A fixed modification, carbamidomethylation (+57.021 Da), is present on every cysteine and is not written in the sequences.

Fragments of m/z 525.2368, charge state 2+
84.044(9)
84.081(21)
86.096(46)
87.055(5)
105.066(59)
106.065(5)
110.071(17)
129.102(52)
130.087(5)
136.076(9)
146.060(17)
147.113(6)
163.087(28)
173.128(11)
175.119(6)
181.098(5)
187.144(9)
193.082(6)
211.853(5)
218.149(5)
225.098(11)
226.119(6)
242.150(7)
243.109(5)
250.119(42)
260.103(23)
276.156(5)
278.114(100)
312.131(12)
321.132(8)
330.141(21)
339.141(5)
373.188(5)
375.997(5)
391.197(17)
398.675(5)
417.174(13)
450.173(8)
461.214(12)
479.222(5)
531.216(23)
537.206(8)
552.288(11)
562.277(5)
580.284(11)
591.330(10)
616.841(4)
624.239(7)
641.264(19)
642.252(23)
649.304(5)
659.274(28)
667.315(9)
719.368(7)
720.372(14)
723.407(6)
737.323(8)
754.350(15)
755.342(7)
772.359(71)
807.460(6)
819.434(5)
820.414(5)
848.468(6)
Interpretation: unknown
Observed mass: 1048.459 Da

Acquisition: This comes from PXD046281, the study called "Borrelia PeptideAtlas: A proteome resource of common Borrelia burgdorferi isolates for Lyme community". The specimen is from Borreliella burgdorferi. Conditions of this sample: run type: fraction series; strain: B31-5A4; extract: total proteome, high pH reversed-phase fractionation; fraction: fraction 1.